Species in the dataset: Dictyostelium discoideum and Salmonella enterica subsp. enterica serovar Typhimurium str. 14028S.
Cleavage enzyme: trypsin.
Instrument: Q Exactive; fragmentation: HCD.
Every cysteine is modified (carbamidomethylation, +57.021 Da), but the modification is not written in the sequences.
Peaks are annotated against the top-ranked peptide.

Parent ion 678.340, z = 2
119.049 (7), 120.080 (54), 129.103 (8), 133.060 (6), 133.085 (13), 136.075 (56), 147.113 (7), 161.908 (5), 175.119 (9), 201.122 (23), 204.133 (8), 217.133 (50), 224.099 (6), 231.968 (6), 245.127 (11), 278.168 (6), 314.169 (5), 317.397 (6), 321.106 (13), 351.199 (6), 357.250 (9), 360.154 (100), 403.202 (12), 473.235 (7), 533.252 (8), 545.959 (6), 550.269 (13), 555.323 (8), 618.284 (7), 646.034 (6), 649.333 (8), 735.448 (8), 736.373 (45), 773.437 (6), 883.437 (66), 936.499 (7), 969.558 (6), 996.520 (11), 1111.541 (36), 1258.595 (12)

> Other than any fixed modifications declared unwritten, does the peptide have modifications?
Negative.

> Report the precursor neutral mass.
In daltons, 1354.665, from (m/z − 1.00728) × 2.

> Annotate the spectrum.
120.080 (imm(F)); 175.119 (y1); 217.133 (a2); 245.127 (b2); 360.154 (b3); 403.202 (y5); 473.235 (b4); 550.269 (y6); 649.333 (y7); 736.373 (y8); 883.437 (y9); 996.520 (y10); 1111.541 (y11)

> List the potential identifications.
PFDIFSVFGGGGR
Assignment confidence: near certain

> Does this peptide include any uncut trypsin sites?
Zero.